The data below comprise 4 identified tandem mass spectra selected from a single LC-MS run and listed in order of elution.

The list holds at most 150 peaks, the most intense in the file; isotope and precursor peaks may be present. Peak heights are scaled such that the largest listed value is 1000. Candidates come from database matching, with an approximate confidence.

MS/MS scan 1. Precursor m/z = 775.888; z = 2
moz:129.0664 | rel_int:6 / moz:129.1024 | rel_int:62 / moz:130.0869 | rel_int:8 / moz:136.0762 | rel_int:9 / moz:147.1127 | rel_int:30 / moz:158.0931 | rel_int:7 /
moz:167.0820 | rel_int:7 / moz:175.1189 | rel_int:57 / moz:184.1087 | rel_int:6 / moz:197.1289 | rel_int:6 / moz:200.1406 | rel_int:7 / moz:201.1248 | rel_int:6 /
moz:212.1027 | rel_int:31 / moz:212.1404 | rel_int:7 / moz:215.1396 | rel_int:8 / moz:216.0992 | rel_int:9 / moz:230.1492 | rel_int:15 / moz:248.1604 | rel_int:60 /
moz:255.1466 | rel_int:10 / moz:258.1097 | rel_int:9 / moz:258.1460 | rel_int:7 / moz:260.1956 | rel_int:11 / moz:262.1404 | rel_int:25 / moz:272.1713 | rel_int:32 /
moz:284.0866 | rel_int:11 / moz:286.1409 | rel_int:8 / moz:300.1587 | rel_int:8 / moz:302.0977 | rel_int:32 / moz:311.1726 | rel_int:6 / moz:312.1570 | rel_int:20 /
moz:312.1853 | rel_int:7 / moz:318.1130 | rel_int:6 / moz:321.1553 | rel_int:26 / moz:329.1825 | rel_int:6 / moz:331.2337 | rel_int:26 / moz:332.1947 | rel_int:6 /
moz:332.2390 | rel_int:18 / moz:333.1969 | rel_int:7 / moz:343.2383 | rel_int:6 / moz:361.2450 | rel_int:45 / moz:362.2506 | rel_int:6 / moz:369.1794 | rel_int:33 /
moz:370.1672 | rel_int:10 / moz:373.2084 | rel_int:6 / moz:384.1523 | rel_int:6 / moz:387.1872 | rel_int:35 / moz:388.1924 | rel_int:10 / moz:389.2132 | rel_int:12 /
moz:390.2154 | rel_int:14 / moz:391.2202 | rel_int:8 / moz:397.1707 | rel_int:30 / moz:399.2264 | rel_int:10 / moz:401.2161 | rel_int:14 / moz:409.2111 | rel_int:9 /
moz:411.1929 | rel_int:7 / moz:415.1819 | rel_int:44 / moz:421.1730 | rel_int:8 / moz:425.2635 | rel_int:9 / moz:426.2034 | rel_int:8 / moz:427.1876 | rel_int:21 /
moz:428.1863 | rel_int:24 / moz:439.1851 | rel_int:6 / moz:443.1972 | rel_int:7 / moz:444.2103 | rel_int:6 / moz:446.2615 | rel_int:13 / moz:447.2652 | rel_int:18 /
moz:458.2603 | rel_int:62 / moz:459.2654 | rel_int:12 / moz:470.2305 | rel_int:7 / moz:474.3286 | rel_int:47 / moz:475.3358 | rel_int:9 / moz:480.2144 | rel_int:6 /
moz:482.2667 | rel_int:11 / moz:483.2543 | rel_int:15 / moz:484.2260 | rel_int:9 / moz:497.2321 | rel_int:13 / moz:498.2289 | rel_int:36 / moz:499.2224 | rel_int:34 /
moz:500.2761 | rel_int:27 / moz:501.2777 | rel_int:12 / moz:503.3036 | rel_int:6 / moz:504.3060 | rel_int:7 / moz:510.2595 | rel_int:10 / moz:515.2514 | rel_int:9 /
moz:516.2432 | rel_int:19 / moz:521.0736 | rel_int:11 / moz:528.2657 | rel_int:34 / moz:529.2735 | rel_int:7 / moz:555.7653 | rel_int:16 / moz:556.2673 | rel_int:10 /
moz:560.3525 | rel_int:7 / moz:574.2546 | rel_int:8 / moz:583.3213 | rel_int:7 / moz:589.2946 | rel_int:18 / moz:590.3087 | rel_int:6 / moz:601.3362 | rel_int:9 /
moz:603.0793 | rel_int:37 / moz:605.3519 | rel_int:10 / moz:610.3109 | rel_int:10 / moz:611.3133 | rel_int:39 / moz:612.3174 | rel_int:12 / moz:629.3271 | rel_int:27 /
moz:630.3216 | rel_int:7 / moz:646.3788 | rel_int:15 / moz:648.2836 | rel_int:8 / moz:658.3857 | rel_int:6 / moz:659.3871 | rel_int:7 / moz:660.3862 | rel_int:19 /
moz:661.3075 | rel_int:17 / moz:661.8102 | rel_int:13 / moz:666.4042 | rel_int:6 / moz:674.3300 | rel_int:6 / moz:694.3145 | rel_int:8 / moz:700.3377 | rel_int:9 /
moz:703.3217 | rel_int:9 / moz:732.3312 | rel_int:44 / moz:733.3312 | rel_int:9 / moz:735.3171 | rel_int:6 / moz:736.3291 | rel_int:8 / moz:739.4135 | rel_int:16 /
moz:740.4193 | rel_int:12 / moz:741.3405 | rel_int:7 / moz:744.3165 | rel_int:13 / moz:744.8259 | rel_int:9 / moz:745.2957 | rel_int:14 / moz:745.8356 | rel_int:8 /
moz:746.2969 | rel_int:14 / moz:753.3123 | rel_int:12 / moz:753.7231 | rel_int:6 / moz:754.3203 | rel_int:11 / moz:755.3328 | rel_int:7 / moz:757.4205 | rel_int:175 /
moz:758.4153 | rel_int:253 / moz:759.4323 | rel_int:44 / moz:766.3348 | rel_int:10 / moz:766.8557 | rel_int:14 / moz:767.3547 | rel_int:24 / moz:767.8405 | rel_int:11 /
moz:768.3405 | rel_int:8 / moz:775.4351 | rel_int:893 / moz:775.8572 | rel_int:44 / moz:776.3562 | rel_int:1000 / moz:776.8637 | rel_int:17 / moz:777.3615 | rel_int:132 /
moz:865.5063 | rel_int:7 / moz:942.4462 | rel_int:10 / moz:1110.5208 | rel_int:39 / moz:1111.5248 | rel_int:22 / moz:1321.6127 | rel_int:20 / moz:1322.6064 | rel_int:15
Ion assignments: 147.1127: y(1) | 262.1404: y(2) | 409.2111: y(3) | 700.3377: y(5) | 942.4462: y(7) | 1110.5208: y(9) | 555.7653: y(9)²⁺ | 1321.6127: y(11) | 661.3075: y(11)²⁺ | 230.1492: b(2) | 129.1024: y(1)-H2O | 130.0869: y(1)-NH3 | 498.2289: y(8)-H2O²⁺ | 703.3217: y(12)-NH3²⁺ | 212.1404: b(2)-H2O | 694.3145: b(12)-NH3²⁺ | 136.0762: imm(Y) | 556.2673: y(9)²⁺ 13C | 661.8102: y(11)²⁺ 13C | 1111.5248: y(9) 13C | 1322.6064: y(11) 13C
Peptide candidates:
- KTPNPANQYQFDK	0.90

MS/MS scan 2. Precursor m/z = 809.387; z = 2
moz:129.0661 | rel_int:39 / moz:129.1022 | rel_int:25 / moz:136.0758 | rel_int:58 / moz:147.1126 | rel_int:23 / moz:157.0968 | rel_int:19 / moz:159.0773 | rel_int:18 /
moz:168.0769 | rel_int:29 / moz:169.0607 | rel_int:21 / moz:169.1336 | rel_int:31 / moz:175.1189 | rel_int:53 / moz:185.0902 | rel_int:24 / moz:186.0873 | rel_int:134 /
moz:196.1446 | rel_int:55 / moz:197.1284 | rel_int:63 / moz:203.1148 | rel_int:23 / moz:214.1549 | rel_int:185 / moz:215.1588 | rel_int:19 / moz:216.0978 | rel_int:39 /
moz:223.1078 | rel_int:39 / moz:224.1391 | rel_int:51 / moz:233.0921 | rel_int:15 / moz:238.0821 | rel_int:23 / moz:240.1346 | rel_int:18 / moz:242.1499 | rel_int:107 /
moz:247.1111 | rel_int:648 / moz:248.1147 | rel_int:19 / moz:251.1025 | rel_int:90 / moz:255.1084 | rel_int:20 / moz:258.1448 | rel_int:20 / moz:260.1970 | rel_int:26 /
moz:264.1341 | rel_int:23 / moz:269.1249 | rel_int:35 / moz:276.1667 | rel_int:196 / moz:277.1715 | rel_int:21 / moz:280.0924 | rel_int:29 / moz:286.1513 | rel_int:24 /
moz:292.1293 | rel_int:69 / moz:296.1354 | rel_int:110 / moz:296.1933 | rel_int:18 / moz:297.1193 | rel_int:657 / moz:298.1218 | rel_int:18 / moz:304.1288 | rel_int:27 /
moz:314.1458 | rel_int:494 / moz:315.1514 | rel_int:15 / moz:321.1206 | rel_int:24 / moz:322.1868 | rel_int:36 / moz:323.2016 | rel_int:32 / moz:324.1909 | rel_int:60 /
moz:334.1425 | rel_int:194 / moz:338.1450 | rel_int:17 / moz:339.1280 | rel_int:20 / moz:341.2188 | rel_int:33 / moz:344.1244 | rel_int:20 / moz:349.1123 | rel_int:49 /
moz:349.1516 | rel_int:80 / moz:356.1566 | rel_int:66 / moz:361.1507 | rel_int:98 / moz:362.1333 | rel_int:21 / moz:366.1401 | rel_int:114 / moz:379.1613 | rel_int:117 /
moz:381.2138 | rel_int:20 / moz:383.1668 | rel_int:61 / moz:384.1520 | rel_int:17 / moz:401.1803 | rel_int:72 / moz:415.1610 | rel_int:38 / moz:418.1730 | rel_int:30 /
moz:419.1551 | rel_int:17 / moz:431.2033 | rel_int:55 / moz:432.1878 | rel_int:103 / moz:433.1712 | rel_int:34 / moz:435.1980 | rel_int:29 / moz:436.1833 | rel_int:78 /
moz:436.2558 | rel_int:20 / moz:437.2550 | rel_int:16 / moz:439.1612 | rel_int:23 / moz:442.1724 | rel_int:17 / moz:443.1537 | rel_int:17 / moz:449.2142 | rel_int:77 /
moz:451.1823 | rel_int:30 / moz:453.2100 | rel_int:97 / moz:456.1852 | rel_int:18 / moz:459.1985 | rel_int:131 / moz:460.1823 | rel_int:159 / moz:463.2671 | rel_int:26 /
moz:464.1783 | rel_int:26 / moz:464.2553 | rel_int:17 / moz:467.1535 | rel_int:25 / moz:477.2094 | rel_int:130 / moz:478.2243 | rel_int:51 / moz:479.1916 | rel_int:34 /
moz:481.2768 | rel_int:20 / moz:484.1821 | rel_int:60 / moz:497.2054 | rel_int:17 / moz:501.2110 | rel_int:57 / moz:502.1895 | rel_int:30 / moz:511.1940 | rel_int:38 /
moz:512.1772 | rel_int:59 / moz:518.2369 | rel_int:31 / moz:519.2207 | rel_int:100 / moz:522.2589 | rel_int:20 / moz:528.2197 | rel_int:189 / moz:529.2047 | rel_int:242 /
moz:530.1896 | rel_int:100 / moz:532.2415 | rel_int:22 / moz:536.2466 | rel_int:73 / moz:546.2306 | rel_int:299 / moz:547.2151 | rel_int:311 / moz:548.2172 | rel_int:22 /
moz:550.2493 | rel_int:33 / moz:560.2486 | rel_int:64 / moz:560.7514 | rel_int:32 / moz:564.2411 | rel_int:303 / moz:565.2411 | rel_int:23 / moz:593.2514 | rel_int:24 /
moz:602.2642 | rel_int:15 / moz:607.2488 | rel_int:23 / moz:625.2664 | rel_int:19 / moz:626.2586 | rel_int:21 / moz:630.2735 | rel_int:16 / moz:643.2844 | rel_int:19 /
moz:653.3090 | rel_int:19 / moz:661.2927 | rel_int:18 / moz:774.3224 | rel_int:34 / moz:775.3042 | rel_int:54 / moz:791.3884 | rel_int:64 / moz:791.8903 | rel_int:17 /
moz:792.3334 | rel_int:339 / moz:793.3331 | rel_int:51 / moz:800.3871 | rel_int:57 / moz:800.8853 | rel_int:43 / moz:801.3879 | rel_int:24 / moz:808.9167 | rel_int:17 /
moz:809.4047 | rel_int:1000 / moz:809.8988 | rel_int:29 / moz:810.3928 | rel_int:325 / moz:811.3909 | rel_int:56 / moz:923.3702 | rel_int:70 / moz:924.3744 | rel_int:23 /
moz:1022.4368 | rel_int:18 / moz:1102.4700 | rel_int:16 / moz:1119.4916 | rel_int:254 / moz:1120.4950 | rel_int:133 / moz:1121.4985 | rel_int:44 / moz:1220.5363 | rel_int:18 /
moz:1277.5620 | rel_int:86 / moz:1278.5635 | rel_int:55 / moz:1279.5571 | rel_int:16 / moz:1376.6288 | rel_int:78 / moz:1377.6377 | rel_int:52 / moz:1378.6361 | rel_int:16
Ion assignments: 175.1189: y(1) | 276.1667: y(2) | 478.2243: y(4) | 593.2514: y(5) | 923.3702: y(8) | 1022.4368: y(9) | 1119.4916: y(10) | 560.2486: y(10)²⁺ | 1220.5363: y(11) | 1277.5620: y(12) | 1376.6288: y(13) | 242.1499: b(2) | 341.2188: b(3) | 1102.4700: y(10)-NH3 | 602.2642: y(11)-NH3²⁺ | 630.2735: y(12)-H2O²⁺ | 224.1391: b(2)-H2O | 324.1909: b(3)-NH3 | 381.2138: b(4)-NH3 | 481.2768: b(5)-H2O | 214.1549: a(2) | 800.3871: p-H2O²⁺ | 215.1588: a(2) 13C | 277.1715: y(2) 13C | 560.7514: y(10)²⁺ 13C | 800.8853: p-H2O²⁺ 13C | 801.3879: p-H2O²⁺ 13C2 | 924.3744: y(8) 13C | 1120.4950: y(10) 13C | 1121.4985: y(10) 13C2 | 1278.5635: y(12) 13C | 1279.5571: y(12) 13C2 | 1377.6377: y(13) 13C | 1378.6361: y(13) 13C2
Peptide candidates:
- QIVGTPVNSEDSDTR	0.90

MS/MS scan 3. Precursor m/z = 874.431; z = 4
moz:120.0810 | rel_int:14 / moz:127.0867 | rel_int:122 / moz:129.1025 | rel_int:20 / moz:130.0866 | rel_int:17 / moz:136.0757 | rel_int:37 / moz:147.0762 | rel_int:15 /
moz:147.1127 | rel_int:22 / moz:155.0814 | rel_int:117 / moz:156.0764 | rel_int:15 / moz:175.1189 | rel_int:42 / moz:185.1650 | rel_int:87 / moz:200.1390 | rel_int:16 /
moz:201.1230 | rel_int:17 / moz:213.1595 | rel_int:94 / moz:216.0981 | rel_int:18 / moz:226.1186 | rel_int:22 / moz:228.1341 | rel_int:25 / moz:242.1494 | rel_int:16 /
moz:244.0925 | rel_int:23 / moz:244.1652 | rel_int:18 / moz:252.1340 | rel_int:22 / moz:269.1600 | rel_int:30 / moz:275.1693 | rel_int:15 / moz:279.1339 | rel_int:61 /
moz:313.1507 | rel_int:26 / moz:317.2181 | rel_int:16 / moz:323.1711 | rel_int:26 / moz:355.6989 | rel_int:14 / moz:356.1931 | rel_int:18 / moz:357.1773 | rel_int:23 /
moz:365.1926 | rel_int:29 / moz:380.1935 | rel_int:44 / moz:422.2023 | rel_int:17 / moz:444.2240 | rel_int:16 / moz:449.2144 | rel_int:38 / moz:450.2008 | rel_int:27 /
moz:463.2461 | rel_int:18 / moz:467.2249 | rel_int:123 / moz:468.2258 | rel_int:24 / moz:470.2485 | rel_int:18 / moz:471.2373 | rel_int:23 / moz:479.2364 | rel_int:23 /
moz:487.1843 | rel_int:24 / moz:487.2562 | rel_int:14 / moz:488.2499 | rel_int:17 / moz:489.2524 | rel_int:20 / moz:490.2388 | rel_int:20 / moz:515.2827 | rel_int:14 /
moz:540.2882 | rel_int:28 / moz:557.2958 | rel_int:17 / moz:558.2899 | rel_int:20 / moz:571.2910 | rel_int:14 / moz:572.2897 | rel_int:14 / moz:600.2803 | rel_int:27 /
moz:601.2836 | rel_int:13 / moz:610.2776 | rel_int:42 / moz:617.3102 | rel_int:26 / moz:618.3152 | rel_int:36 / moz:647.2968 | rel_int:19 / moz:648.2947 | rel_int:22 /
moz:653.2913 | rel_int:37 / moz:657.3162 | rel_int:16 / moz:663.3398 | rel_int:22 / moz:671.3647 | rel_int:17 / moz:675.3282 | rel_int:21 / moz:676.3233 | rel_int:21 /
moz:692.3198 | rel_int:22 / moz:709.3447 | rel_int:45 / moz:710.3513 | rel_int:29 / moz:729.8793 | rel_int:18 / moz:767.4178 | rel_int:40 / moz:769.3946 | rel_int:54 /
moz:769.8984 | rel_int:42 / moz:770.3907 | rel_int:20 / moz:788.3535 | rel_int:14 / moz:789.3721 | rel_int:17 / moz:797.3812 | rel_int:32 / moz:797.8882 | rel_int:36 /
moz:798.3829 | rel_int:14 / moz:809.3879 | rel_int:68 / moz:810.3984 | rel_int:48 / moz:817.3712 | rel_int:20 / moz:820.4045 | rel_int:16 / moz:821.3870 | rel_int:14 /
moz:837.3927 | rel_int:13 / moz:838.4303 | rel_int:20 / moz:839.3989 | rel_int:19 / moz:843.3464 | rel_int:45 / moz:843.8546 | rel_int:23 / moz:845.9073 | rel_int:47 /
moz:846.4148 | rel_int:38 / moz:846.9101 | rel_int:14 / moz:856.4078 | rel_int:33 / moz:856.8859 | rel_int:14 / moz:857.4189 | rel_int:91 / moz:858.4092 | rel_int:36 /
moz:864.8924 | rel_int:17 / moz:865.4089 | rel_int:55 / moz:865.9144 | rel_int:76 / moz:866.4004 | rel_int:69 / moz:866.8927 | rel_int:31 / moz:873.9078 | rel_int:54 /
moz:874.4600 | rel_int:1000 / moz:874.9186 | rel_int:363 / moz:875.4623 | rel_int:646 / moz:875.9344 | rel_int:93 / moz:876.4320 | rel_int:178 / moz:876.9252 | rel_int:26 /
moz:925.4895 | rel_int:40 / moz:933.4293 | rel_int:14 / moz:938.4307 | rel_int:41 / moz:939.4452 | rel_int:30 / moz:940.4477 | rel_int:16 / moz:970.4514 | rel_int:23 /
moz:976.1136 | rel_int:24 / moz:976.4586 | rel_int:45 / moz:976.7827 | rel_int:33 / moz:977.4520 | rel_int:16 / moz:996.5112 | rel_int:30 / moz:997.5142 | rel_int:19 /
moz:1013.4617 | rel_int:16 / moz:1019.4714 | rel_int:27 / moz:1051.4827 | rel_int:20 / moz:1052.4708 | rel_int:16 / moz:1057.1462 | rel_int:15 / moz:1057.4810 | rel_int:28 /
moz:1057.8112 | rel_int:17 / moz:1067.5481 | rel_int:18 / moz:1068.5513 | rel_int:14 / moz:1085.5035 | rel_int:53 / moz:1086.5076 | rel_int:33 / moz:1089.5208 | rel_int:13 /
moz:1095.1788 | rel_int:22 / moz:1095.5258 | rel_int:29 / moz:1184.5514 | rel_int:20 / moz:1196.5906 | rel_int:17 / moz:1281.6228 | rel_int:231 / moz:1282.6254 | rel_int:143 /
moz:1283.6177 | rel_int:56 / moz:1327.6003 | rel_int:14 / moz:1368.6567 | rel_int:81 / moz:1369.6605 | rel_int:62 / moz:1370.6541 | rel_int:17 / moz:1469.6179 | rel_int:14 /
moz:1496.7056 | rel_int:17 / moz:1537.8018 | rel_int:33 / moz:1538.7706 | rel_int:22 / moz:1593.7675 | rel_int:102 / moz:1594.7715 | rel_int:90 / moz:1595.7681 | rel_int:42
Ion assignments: 175.1189: y(1) | 355.6989: y(6)²⁺ | 767.4178: y(7) | 925.4895: y(9) | 463.2461: y(9)²⁺ | 996.5112: y(10) | 1067.5481: y(11) | 1196.5906: y(12) | 1537.8018: y(15) | 769.3946: y(15)²⁺ | 933.4293: y(26)³⁺ | 976.1136: y(28)³⁺ | 1057.1462: y(30)³⁺ | 821.3870: y(31)⁴⁺ | 213.1595: b(2) | 857.4189: b(24)³⁺ | 970.4514: b(18)-H2O²⁺ | 1019.4714: b(19)-NH3²⁺ | 185.1650: a(2) | 769.8984: y(15)²⁺ 13C | 997.5142: y(10) 13C | 1057.4810: y(30)³⁺ 13C | 1057.8112: y(30)³⁺ 13C2 | 1068.5513: y(11) 13C
Peptide candidates:
- VLLNEGANIEDHNENGHTPLMEAASAGHVEVAR	0.90

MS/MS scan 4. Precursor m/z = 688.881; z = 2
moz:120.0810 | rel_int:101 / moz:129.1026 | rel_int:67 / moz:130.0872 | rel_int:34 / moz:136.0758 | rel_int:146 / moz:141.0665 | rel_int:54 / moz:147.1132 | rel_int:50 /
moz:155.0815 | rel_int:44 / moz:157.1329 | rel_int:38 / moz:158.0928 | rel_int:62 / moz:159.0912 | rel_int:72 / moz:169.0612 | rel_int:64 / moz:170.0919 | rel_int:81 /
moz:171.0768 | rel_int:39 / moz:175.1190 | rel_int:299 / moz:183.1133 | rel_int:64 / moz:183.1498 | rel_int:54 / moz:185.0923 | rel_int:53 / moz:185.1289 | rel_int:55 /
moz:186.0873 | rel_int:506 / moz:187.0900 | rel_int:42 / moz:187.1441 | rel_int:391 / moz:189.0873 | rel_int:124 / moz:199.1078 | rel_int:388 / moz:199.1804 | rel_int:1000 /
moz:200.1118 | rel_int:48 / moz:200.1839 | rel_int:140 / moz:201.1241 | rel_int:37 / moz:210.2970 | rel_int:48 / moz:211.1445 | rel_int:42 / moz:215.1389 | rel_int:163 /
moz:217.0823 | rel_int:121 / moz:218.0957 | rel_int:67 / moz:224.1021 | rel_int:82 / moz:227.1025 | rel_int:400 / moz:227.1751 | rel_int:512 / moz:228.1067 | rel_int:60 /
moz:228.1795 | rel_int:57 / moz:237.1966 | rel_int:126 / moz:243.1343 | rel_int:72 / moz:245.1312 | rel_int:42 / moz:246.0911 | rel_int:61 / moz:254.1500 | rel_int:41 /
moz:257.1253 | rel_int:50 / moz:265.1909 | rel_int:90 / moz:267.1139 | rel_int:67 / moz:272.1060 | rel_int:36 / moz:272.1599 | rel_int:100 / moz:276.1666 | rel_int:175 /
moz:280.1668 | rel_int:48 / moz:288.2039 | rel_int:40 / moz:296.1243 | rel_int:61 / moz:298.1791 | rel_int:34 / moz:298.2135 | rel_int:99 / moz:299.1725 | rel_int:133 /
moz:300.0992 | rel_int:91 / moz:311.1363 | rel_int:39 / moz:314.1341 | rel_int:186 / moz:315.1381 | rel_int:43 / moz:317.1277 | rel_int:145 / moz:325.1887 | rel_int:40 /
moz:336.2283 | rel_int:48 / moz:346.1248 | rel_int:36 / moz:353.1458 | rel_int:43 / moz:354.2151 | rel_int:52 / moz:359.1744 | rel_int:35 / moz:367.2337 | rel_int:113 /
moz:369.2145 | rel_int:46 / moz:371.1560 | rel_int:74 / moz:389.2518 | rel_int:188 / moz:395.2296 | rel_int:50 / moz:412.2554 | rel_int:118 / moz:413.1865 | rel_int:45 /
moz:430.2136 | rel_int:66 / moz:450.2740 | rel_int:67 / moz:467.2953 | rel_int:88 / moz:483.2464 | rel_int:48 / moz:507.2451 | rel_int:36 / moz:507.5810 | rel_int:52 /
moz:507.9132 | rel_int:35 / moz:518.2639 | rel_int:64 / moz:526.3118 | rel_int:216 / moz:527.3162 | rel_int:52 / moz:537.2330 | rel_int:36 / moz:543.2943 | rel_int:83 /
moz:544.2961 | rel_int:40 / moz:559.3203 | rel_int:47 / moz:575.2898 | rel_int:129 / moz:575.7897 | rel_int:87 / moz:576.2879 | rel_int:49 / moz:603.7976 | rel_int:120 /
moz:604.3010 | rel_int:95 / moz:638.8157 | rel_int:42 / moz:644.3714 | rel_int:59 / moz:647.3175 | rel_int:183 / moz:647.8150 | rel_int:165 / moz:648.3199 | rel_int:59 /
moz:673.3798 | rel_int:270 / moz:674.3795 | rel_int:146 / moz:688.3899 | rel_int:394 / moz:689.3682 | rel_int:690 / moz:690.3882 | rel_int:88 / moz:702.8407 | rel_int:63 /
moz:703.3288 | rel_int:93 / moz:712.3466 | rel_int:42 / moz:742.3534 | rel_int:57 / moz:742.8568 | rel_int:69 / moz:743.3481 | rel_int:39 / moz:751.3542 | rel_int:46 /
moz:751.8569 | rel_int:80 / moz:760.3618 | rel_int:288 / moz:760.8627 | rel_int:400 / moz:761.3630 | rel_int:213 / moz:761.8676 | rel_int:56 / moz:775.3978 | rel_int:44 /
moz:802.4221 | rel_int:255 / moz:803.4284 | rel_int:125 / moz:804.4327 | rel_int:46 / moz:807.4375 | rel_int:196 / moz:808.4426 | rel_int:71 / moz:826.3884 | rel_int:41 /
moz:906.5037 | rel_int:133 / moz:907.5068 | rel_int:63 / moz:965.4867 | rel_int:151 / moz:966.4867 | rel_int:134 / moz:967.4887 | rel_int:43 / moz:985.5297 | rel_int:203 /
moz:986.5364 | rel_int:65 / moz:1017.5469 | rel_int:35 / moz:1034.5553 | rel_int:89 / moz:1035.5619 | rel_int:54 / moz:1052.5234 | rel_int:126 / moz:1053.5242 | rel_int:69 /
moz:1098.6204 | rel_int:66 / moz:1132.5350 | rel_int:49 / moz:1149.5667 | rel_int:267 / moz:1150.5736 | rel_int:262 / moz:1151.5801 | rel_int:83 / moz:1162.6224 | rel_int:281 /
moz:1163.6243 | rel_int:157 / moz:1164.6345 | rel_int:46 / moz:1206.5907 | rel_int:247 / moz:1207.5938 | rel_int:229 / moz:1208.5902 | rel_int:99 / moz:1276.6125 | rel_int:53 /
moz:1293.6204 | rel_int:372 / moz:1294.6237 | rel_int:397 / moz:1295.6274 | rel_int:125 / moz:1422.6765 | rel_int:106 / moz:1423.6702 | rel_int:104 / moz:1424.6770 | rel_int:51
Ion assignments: 175.1190: y(1) | 288.2039: y(2) | 644.3714: y(5) | 807.4375: y(6) | 906.5037: y(7) | 1034.5553: y(8) | 1162.6224: y(10) | 215.1389: b(2) | 272.1599: b(3) | 158.0928: y(1)-NH3 | 254.1500: b(3)-H2O | 325.1887: b(4)-H2O | 187.1441: a(2) | 136.0758: imm(Y) | 808.4426: y(6) 13C | 907.5068: y(7) 13C | 1035.5619: y(8) 13C | 1163.6243: y(10) 13C | 1164.6345: y(10) 13C2
Peptide candidates:
- TIGAQVYEQVLR	0.99
Probably mixed in: SEEWADNHLPLTDAELAR, 3+, precursor 689.66. Ions: 217.0823: b(2) | 346.1248: b(3) | 559.3203: y(5) | 775.3978: y(7) | 985.5297: y(9) | 1098.6204: y(10)

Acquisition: The material is from Homo sapiens. Sample details: strain: HBMEC (human brain microvascular endothelial cells). The protease here was trypsin. MS2 spectra: HCD, acquired on Q Exactive HF.